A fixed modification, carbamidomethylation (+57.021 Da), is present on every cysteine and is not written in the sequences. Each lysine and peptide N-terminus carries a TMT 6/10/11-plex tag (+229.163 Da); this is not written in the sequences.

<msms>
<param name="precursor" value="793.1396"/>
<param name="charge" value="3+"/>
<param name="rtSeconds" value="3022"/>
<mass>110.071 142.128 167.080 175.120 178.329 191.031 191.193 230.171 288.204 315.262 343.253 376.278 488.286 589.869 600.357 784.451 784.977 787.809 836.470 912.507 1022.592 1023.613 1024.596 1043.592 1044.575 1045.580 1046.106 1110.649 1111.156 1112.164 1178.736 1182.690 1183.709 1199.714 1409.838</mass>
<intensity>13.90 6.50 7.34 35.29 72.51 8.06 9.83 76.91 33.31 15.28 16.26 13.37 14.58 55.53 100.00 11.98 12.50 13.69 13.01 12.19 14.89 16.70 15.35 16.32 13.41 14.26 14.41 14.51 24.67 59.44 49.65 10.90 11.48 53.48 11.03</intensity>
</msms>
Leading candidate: LLSKYDPQKEAELR - 0.90
PTMs: only the fixed ones
Chemical formula: C99[13C]12H184N23[15N]3O30
Error: -0.7 ppm
Matched intensity: 54%
Bonds covered: 5 of 13
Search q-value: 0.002
Measured neutral mass: 2376.397 Da
Stretches of unproven order: L2-D6, P7-E10, A11-E12
Peak annotations: 175.120 -> y1, 230.171 -> intact tag, 288.204 -> y2, 315.262 -> a1, 343.253 -> b1, 488.286 -> y4, 589.869 -> b6^2, 600.357 -> y8^2, 912.507 -> internal-PQKEAE, 1178.736 -> b6, 1182.690 -> y8-17, 1199.714 -> y8

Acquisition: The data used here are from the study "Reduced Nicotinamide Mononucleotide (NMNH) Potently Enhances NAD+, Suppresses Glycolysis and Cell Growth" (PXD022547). Biological source: Homo sapiens. The sample: material: cultured cells. Proteins were proteolysed with trypsin. Peptides were fragmented with HCD and the spectra were recorded on Orbitrap Fusion Lumos.